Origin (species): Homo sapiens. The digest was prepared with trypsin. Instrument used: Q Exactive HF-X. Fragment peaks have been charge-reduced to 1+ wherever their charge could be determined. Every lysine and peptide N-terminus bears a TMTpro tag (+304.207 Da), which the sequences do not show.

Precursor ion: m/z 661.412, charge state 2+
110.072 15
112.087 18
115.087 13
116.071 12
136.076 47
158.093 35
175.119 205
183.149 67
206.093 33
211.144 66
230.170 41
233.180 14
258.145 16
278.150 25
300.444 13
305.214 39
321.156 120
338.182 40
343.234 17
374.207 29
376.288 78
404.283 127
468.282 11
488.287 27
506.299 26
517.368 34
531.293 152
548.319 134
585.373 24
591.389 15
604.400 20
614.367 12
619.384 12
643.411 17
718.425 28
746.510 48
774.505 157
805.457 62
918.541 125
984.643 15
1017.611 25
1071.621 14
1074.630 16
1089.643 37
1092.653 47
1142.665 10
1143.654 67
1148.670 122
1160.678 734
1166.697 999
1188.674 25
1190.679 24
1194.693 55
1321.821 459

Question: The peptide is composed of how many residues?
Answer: 9 amino acid residues.

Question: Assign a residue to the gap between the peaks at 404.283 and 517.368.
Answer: They sit 113.085 apart, and that matches leucine or isoleucine (L/I) (residue mass 113.084).

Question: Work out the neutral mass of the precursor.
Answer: Multiplying (m/z − 1.00728) by 2 gives a neutral mass of 1320.809 Da.

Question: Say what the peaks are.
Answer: p (1321.821); y1 (175.119); b5 (774.505); y4-NH3 (531.293); y4 (548.319); b1 (404.283); y8 (918.541); y2-NH3 (321.156); a1 (376.288); y7 (805.457); a5 (746.510); imm. Y (136.076); y2 (338.182); whole tag (305.214); y1-NH3 (158.093); b2 (517.368); int. PIY (374.207); y6 (718.425); b3 (604.400); imm. R-NH3 (112.087); b4-H2O (643.411); int. ISG (258.145); b7 (984.643)

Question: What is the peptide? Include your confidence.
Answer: VISGIPIYR
Estimated confidence: 99%

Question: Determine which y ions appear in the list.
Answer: y1, y2, y4, y6, y7 and y8.

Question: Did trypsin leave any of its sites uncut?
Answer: No missed cleavages.

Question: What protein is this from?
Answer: 2-oxoisovalerate dehydrogenase subunit alpha, mitochondrial (BCKDHA, P12694), residues 72 to 80.